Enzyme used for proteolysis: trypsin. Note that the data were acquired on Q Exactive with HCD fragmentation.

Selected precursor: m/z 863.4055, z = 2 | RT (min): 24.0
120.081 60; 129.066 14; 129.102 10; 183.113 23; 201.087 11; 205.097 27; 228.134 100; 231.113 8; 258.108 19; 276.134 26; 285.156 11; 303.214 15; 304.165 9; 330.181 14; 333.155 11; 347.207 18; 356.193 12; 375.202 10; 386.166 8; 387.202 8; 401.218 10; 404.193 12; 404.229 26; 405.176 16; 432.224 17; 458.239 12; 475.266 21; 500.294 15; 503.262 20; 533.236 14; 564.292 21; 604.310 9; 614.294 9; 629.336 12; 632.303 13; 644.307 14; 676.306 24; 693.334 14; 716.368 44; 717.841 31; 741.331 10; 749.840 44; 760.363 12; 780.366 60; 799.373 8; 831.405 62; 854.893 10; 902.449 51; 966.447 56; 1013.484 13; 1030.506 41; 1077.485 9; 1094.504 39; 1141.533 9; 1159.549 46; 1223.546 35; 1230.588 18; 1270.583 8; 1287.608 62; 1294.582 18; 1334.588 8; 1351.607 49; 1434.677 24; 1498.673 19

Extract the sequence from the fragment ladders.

The precursor at m/z 863.4055, charge 2+, has a neutral mass of 1724.796 Da.

Beginning at water plus a proton (19.018), read the y ions from the C-terminus:
y2 303.214: +284.196 = perhaps K + R (order unknown)
y4 564.292: +261.078 = perhaps C(+57.02) + T, or M(+15.99) + N (order unknown)
y5 693.334: +129.042 = E
y6 780.366: +87.032 = S
y7 966.447: +186.081 = W
y8 1094.504: +128.057 = Q
y9 1223.546: +129.042 = E
y10 1294.582: +71.036 = A
y11 1351.607: +57.025 = G
y12 1498.673: +147.066 = F
Interval from the last y ion to the full peptide (MH+): 227.13 = perhaps A + R, or L/I + N, or Q + V (order unknown)

b ladder from the N-terminus, baseline proton = 1.007:
b ion 129.066: +128.059 = perhaps Q, or A + G (order unknown)
b ion 228.134: +99.068 = V
b ion 375.202: +147.068 = F
b ion 432.224: +57.022 = G
b ion 503.262: +71.038 = A
b ion 632.303: +129.041 = E
b ion 760.363: +128.060 = Q

These steps get as far as [128.059]VFGAEQWSE[261.078][284.196], leaving the gaps open.

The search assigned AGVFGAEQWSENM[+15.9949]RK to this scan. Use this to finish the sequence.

128.059 Da is AG, whose residues add up to 128.059.
261.078 Da is NM[+15.9949], whose residues add up to 261.078.
284.196 Da is RK, whose residues add up to 284.196.
Whole peptide: calculated 1724.794 Da, measured 1724.796.

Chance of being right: 99%
Peak labels: 120.081 imm. F, 129.066 b2, 129.102 y1-H2O, 201.087 AE internal, 205.097 FG internal, 228.134 b3, 258.108 EQ internal, 276.134 FGA internal, 303.214 y2, 304.165 GVF internal, 347.207 a4, 375.202 b4, 386.166 GAEQ internal, 404.229 a5, 405.176 FGAE internal, 432.224 b5, 475.266 a6, 500.294 y4-CH4SO, 503.262 b6, 564.292 y4, 604.310 a7, 614.294 b7-H2O, 629.336 y5-CH4SO, 632.303 b7, 644.307 y11-CH4SO^2+, 676.306 y11^2+, 693.334 y5, 716.368 y6-CH4SO, 717.841 y12-CH4SO^2+, 741.331 y12-NH3^2+, 749.840 y12^2+, 760.363 b8, 780.366 y6, 799.373 y13^2+, 831.405 parent-CH4SO^2+, 854.893 parent-NH3^2+, 902.449 y7-CH4SO, 966.447 y7, 1030.506 y8-CH4SO, 1077.485 y8-NH3, 1094.504 y8, 1159.549 y9-CH4SO, 1223.546 y9, 1230.588 y10-CH4SO, 1287.608 y11-CH4SO, 1294.582 y10, 1334.588 y11-NH3, 1351.607 y11, 1434.677 y12-CH4SO, 1498.673 y12